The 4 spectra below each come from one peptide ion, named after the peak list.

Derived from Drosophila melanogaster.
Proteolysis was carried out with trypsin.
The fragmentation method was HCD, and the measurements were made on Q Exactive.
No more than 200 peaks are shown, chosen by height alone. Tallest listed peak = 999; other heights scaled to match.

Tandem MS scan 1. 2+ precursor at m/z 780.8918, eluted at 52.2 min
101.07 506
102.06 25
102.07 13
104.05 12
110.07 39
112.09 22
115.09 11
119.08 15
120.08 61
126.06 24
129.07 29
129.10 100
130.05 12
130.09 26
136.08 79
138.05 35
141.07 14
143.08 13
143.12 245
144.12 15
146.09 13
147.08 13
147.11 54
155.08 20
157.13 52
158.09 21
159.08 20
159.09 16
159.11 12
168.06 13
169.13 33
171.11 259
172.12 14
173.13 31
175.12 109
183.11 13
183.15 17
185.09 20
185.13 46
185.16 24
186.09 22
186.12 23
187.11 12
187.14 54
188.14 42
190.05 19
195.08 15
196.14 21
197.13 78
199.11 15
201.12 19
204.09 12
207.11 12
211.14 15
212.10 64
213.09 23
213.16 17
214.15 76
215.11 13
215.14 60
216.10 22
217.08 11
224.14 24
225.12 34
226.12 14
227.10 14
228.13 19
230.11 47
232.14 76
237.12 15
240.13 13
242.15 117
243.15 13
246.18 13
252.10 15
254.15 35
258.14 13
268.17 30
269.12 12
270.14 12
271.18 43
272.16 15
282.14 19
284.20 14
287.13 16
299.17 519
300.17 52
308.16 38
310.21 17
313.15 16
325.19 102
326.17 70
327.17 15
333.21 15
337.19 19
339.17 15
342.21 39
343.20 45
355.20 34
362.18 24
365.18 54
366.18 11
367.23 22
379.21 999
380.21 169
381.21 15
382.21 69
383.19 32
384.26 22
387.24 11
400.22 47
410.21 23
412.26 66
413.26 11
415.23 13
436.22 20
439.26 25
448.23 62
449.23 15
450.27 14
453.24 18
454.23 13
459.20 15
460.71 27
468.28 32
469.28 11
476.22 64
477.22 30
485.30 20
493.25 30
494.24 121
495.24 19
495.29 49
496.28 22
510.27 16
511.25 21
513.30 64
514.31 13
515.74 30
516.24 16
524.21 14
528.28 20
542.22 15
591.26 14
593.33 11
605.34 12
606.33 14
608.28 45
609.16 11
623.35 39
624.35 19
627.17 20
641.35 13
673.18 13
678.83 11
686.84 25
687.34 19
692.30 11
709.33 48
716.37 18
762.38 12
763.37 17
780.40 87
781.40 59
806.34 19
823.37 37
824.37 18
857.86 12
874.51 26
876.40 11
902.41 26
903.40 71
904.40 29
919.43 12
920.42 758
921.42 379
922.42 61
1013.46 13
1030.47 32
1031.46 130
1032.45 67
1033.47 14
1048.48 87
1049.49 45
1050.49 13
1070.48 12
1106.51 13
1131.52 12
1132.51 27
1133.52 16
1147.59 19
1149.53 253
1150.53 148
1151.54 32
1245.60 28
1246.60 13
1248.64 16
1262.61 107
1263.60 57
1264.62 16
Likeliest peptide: GLQLTQPNTNN[+0.9840]FGR
P(correct): 0.95
Formula: C66H105N21O23
Annotated peaks:
- 175.12: y1
- 232.14: y2
- 379.21: y3
- 494.24: y4
- 608.28: y5
- 709.33: y6
- 823.37: y7
- 920.42: y8
- 460.71: y8^2+
- 1048.48: y9
- 1149.53: y10
- 1262.61: y11
- 171.11: b2
- 299.17: b3
- 412.26: b4
- 513.30: b5
- 158.09: y1-NH3
- 215.11: y2-NH3
- 362.18: y3-NH3
- 476.22: y4-H2O
- 591.26: y5-NH3
- 692.30: y6-NH3
- 806.34: y7-NH3
- 902.41: y8-H2O
- 903.40: y8-NH3
- 1030.47: y9-H2O
- 1031.46: y9-NH3
- 515.74: y9-H2O^2+
- 1131.52: y10-H2O
- 1132.51: y10-NH3
- 686.84: y12-H2O^2+
- 282.14: b3-NH3
- 495.29: b5-H2O
- 623.35: b6-H2O
- 143.12: a2
- 271.18: a3
- 384.26: a4
- 187.14: internal LT-CO
- 197.13: internal LT-H2O
- 212.10: internal PN
- 214.15: internal LQ-CO
- 215.14: internal LT
- 216.10: internal NT
- 226.12: internal QP
- 230.11: internal TQ
- 242.15: internal LQ
- 313.15: internal PNT
- 325.19: internal QLT-H2O
- 343.20: internal QLT
- 542.22: internal PNTNN[+0.9840]
- 101.07: immonium Q
- 112.09: immonium R-NH3
- 120.08: immonium F
- 102.07: immonium Q 13C
- 144.12: a2 13C
- 172.12: b2 13C
- 243.15: internal LQ 13C
- 300.17: b3 13C
- 380.21: y3 13C
- 381.21: y3 13C2
- 413.26: b4 13C
- 495.24: y4 13C
- 514.31: b5 13C
- 516.24: y9-H2O^2+ 13C
- 687.34: y12-H2O^2+ 13C
- 824.37: y7 13C
- 904.40: y8-NH3 13C
- 921.42: y8 13C
- 922.42: y8 13C2
- 1049.49: y9 13C
- 1050.49: y9 13C2
- 1133.52: y10-NH3 13C
- 1150.53: y10 13C
- 1151.54: y10 13C2
- 1263.60: y11 13C
- 1264.62: y11 13C2

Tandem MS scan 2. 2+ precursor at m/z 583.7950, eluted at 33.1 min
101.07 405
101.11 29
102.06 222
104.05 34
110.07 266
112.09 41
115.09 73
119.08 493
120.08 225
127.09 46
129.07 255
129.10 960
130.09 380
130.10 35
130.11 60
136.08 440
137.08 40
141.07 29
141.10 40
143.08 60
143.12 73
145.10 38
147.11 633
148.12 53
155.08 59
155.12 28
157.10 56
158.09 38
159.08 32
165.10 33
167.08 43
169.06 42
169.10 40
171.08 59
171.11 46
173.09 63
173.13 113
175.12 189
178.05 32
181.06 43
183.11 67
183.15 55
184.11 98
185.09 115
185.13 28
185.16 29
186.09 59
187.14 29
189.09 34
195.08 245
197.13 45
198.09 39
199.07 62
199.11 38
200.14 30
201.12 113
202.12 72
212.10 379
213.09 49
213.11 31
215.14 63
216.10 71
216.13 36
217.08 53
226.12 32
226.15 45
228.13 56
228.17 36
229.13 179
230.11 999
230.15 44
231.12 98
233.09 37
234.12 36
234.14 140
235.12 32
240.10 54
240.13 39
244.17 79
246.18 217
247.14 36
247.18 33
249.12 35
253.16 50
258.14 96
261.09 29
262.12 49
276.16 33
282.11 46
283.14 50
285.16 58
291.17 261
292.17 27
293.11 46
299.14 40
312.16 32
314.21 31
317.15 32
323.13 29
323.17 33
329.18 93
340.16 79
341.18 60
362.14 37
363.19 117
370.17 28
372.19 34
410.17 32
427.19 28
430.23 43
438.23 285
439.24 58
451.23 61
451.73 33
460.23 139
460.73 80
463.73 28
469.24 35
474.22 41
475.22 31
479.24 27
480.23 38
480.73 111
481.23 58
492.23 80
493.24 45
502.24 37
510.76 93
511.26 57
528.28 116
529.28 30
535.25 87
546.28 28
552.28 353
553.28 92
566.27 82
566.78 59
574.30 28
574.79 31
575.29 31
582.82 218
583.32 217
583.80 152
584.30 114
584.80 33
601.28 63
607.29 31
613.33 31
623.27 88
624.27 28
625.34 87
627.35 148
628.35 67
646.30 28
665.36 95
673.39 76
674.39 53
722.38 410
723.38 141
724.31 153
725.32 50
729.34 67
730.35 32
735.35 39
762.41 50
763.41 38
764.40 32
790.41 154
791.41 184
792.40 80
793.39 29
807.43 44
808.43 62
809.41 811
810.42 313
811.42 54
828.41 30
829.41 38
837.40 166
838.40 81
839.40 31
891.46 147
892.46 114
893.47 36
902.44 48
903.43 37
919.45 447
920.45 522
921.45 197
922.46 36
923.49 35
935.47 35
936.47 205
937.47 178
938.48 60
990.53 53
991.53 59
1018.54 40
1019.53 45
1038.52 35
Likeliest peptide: TQVITMESEK selected as M+1
P(correct): 0.99
Formula: C48H84N12O19S
Annotated peaks:
- 147.11: y1
- 276.16: y2
- 363.19: y3
- 492.23: y4
- 623.27: y5
- 724.31: y6
- 837.40: y7
- 936.47: y8
- 230.11: b2
- 329.18: b3
- 129.10: y1-H2O
- 130.09: y1-NH3
- 258.14: y2-H2O
- 212.10: b2-H2O
- 213.09: b2-NH3
- 312.16: b3-NH3
- 202.12: a2
- 314.21: internal VIT
- 475.22: internal ITME
- 101.07: immonium Q
- 101.11: immonium K
- 102.06: immonium E
- 104.05: immonium M
- 130.11: y1-H2O 13C
- 148.12: y1 13C
- 213.11: b2-H2O 13C
- 231.12: b2 13C
- 493.24: y4 13C
- 624.27: y5 13C
- 725.32: y6 13C
- 838.40: y7 13C
- 839.40: y7 13C2
- 937.47: y8 13C
- 938.48: y8 13C2

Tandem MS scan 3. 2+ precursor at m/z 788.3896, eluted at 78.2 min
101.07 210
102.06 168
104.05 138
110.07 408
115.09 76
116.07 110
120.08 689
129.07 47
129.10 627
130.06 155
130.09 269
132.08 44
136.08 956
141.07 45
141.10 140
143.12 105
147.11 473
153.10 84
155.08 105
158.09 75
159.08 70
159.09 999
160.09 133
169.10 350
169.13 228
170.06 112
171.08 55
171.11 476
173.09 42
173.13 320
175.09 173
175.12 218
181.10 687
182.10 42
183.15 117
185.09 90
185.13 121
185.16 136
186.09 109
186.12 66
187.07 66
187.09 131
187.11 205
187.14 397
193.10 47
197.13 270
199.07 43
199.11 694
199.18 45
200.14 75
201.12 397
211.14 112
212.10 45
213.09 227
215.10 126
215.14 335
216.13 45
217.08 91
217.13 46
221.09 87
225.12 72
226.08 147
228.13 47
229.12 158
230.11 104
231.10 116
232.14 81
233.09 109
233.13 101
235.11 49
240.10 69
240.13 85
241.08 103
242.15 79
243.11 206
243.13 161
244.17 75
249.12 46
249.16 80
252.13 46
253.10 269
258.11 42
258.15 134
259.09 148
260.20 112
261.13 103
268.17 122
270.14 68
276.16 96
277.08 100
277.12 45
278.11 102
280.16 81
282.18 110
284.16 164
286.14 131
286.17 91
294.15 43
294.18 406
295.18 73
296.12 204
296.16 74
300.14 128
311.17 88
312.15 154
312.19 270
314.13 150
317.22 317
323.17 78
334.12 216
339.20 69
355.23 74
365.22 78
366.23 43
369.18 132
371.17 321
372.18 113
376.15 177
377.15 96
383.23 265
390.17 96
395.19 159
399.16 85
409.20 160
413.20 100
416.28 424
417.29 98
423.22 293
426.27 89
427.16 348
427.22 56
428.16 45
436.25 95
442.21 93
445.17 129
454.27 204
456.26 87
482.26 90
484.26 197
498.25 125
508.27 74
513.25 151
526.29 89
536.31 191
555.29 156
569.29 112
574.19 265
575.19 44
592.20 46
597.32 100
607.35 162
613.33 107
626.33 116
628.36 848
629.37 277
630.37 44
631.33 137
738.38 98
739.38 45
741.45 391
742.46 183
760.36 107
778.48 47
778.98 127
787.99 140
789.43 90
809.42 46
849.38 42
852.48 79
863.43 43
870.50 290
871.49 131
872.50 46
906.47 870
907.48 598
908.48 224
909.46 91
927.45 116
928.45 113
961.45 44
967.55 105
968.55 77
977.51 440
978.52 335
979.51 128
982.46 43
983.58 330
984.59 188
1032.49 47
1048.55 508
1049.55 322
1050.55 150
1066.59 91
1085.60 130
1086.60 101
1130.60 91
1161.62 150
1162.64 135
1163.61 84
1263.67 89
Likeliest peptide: EEWM[+15.9949]LELPDVGLK selected as M+1
P(correct): 0.90
Formula: C71H111N15O23S
Annotated peaks:
- 147.11: y1
- 260.20: y2
- 317.22: y3
- 416.28: y4
- 628.36: y6
- 741.45: y7
- 870.50: y8
- 983.58: y9
- 1130.60: y10
- 259.09: b2
- 445.17: b3
- 592.20: b4
- 129.10: y1-H2O
- 130.09: y1-NH3
- 852.48: y8-H2O
- 241.08: b2-H2O
- 427.16: b3-H2O
- 574.19: b4-H2O
- 102.06: a1
- 231.10: a2
- 312.15: internal PDV
- 369.18: internal PDVG
- 390.17: internal M[+15.9949]LE
- 482.26: internal PDVGL
- 104.05: immonium M
- 159.09: immonium W
- 160.09: immonium W 13C
- 417.29: y4 13C
- 428.16: b3-H2O 13C
- 575.19: b4-H2O 13C
- 629.37: y6 13C
- 630.37: y6 13C2
- 742.46: y7 13C
- 984.59: y9 13C

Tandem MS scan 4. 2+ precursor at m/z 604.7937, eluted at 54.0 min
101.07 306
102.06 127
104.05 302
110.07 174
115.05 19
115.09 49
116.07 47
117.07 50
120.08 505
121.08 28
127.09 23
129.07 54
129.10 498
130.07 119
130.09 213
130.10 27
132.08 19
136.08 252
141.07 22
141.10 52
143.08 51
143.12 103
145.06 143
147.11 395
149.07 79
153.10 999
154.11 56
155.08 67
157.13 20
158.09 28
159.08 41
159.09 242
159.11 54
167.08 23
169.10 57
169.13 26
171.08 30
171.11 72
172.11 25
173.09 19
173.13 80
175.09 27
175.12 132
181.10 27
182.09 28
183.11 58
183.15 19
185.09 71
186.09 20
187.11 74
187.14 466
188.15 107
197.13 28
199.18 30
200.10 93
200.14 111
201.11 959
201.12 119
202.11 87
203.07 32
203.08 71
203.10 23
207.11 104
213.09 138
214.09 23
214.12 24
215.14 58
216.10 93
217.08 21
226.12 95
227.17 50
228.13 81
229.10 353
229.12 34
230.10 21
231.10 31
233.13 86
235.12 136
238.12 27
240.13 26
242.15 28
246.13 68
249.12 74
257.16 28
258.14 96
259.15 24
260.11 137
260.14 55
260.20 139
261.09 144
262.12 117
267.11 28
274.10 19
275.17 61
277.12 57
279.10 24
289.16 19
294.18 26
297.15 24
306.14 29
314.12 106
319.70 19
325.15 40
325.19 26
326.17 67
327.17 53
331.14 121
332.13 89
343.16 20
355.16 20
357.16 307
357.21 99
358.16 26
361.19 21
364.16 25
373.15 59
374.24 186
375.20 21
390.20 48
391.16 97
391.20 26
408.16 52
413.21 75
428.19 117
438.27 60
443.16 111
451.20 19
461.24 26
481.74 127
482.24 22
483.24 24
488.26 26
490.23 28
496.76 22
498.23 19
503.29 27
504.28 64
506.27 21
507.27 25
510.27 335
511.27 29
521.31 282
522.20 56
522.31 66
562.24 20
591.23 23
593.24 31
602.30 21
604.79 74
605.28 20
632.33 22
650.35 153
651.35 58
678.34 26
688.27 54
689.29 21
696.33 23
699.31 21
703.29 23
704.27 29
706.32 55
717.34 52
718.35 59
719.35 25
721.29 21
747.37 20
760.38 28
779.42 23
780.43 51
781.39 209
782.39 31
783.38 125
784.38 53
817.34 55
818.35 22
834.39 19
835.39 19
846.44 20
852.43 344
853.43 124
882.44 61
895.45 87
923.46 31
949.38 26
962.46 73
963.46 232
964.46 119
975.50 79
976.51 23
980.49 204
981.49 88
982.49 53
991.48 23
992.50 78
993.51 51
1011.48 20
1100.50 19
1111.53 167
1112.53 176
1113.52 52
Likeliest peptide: PMQAMEFNIK
P(correct): 0.99
Formula: C53H85N13O15S2
Annotated peaks:
- 147.11: y1
- 260.20: y2
- 374.24: y3
- 521.31: y4
- 650.35: y5
- 781.39: y6
- 852.43: y7
- 980.49: y8
- 1111.53: y9
- 229.10: b2
- 357.16: b3
- 428.19: b4
- 949.38: b8
- 129.10: y1-H2O
- 130.09: y1-NH3
- 357.21: y3-NH3
- 504.28: y4-NH3
- 632.33: y5-H2O
- 963.46: y8-NH3
- 481.74: y8-H2O^2+
- 817.34: b7-H2O
- 201.11: a2
- 314.12: internal AME-H2O
- 331.14: internal MQA
- 332.13: internal AME
- 373.15: internal EFN-H2O
- 375.20: internal FNI
- 391.16: internal EFN
- 408.16: internal MEF
- 522.20: internal MEFN
- 101.07: immonium Q
- 102.06: immonium E
- 104.05: immonium M
- 120.08: immonium F
- 121.08: immonium F 13C
- 202.11: a2 13C
- 230.10: b2 13C
- 358.16: b3 13C
- 482.24: y8-H2O^2+ 13C
- 522.31: y4 13C
- 651.35: y5 13C
- 782.39: y6 13C
- 853.43: y7 13C
- 964.46: y8-NH3 13C
- 981.49: y8 13C
- 1112.53: y9 13C
- 1113.52: y9 13C2